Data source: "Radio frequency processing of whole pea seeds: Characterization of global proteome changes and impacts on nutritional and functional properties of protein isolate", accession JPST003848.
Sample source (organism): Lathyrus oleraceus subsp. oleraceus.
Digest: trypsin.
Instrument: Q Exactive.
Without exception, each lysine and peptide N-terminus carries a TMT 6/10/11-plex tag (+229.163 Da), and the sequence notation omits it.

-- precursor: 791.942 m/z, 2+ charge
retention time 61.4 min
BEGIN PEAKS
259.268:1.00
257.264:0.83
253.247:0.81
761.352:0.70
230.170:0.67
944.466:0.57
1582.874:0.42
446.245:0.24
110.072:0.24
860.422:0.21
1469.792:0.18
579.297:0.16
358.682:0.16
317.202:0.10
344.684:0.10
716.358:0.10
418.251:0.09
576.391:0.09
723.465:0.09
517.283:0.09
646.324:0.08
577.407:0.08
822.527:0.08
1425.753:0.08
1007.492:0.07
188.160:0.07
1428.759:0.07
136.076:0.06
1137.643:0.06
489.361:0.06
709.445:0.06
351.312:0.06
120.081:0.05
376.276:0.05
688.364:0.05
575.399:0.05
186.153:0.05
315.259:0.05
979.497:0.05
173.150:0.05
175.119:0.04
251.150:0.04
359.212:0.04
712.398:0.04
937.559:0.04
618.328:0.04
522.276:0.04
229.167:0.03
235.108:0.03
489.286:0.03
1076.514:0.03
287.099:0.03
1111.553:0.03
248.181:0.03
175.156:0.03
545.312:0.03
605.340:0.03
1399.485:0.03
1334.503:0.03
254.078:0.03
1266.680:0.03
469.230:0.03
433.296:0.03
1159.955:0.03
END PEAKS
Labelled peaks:
120.081	imm F
230.170	whole tag
317.202	b1
418.251	a2
446.245	b2
489.286	a3
489.361	y2
517.283	b3
576.391	y3
618.328	a4
646.324	b4
723.465	y4
761.352	b5
822.527	y5
860.422	b6
937.559	y6
979.497	a7
1007.492	b7
1076.514	b8-H2O
1137.643	y8
1266.680	y9
1582.874	precursor
Peptide: SEAEDVFSKI
Assignment confidence: 99%
Other candidates: -
Modifications: only the fixed ones | Calculated mass: 1581.8656 Da | Share of listed intensity explained: 38% | Cleavages seen: 8 of 9 | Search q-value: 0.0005 | Observed mass: 1581.869 Da | Residues the ladder does not order: K9-I10